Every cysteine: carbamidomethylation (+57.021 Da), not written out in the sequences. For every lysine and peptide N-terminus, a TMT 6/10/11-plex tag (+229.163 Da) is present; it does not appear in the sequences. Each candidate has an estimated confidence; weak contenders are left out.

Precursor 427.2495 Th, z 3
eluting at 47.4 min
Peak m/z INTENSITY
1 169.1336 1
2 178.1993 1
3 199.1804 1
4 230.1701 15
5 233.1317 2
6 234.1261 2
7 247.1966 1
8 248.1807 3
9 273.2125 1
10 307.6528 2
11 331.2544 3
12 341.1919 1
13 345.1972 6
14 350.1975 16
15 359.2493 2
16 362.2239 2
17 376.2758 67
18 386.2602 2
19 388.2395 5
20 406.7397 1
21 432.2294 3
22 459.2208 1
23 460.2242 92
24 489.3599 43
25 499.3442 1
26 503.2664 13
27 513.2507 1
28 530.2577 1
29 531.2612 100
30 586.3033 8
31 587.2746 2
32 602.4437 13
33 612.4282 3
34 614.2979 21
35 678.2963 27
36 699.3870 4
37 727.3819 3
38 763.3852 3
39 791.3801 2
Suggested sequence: DDAM(ox)LLK
Certainty: firm
Formula: C50[13C]8H100N10[15N]2O17S; Precursor error: +0.6 ppm; Order not shown by the fragments: none
Peak labels: {"230.1701": "whole tag", "345.1972": "b1", "359.2493": "y1-NH3", "376.2758": "y1", "432.2294": "a2", "460.2242": "b2", "489.3599": "y2", "503.2664": "a3", "513.2507": "b3-H2O", "531.2612": "b3", "602.4437": "y3", "614.2979": "b4-CH4SO", "678.2963": "b4", "727.3819": "b5-CH4SO", "763.3852": "a5", "791.3801": "b5"}

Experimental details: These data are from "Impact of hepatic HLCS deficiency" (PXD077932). Species of origin: Mus musculus. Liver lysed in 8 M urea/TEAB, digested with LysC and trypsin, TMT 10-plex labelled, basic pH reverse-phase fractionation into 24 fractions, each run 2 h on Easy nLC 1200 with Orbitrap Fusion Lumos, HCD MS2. enzyme=trypsin. Mass spectrometer: Orbitrap Fusion Lumos. Fragmentation method: HCD.